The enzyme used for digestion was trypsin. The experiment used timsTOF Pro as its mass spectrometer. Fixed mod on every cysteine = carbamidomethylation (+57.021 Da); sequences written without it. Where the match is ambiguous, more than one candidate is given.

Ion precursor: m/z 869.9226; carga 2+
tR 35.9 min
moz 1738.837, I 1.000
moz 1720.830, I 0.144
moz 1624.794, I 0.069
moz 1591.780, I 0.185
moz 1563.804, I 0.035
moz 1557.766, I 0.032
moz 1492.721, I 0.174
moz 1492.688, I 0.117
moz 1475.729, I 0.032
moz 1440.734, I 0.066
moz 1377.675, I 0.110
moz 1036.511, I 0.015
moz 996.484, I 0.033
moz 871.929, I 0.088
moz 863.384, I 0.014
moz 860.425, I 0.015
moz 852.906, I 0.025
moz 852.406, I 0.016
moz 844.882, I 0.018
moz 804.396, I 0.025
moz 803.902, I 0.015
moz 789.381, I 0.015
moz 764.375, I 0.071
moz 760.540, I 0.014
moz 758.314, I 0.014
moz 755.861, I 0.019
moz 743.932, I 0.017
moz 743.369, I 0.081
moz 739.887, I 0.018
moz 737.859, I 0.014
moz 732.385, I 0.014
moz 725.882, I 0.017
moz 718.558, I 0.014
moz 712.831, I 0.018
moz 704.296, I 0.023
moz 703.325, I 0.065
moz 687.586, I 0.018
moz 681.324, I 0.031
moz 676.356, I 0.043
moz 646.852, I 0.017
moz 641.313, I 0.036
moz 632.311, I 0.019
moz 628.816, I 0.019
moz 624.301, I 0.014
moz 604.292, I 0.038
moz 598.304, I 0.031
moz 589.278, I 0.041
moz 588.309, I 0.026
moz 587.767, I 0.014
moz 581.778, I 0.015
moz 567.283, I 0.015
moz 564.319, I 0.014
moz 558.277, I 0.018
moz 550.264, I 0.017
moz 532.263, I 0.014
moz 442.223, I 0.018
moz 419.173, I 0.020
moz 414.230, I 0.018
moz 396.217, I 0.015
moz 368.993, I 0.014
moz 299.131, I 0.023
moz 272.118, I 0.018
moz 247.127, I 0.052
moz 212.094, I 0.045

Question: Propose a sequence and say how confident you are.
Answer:
1. NPSPTFVHGVNGLGDVE: near certain

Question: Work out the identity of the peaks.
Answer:
  1738.837 precursor
  1591.780 b16
  1492.721 b15
  1377.675 b14
  743.369 b7
  764.375 y15++
  1624.794 y16
  1440.734 y14
  703.325 y7
  247.127 y2
  589.278 y6
  604.292 b12++
  996.484 y10
  804.396 y16-NH3++
  299.131 b3
  419.173 y4
  755.861 y15-NH3++
  567.283 b11-NH3++
  1036.511 b10
  803.902 y16-H2O++
  532.263 y5
  737.859 b15-H2O++